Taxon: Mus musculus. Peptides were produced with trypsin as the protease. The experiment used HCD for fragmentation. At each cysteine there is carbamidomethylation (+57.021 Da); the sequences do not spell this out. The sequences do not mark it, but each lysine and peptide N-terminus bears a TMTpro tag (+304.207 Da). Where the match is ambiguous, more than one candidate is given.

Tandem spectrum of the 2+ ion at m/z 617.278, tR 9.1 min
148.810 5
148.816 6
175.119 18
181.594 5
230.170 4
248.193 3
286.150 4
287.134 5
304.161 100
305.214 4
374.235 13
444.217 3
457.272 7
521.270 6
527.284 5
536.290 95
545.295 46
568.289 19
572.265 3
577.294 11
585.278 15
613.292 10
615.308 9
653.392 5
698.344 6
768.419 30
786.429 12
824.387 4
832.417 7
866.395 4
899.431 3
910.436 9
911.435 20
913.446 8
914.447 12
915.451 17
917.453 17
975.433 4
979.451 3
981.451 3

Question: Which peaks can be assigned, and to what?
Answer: y1 at 175.119 | y2-H2O at 286.150 | y2-NH3 at 287.134 | y2 at 304.161 | cleaved tag at 305.214 | a1 at 444.217 | b2-H3PO4 at 521.270 | precursor-H3PO4(2+) at 568.289 | precursor-CH4SO(2+) at 585.278 | y5 at 615.308 | y6-CH4SO at 698.344 | b5-H3PO4 at 832.417 | b5-CH4SO at 866.395

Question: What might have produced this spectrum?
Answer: S[Phospho]M[Oxidation]PVDER
P(correct): 0.99

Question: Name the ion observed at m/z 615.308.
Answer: The ion y5 accounts for m/z 615.308: the last 5 residues (PVDER), charge 1+.